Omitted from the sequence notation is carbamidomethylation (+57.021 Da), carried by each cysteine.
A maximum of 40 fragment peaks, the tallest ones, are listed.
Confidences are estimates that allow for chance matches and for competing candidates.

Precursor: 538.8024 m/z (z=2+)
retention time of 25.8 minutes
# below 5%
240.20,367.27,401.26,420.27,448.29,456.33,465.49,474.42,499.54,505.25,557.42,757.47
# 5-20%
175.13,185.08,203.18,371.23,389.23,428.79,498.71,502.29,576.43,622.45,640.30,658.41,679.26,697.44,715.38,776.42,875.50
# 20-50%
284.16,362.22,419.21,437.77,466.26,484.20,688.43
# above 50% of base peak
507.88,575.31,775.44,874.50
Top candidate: TTVSLGVGSQK (99%)
PTMs: none
Calculated mass: 1075.5873 Da
Mass error: +2.7 ppm
Backbone bonds with an ion: 6 of 10
Protein: Protein transporter, outer bacterial membrane secretin (Secretin) family (MXAN_3106, Q1D7R4)
Cleavage: one end was not made by the enzyme
Order taken from the database: G6-V7, S9-K11
Identified fragments:
175.13	a2
185.08	b2-H2O
203.18	b2
284.16	b3-H2O
362.22	y3
371.23	b4-H2O
389.23	b4
401.26	y4-H2O
419.21	y4
420.27	y4+i
428.79	y9-H2O²⁺
437.77	y9²⁺
484.20	b5-H2O
502.29	b5
557.42	y6-H2O
575.31	y6
576.43	y6+i
640.30	b7-H2O
658.41	b7
688.43	y7
697.44	b8-H2O
715.38	b8
757.47	y8-H2O
775.44	y8
776.42	y8+i
874.50	y9
875.50	y9+i

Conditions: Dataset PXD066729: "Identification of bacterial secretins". Sample details: organism: Myxococcus xanthus; strain: DK1622; material: cell envelope. The proteins had been digested by trypsin. The spectra come from LTQ Orbitrap Elite, and fragmentation was by CID. Fragment masses are of low resolution, good to about 0.5 m/z.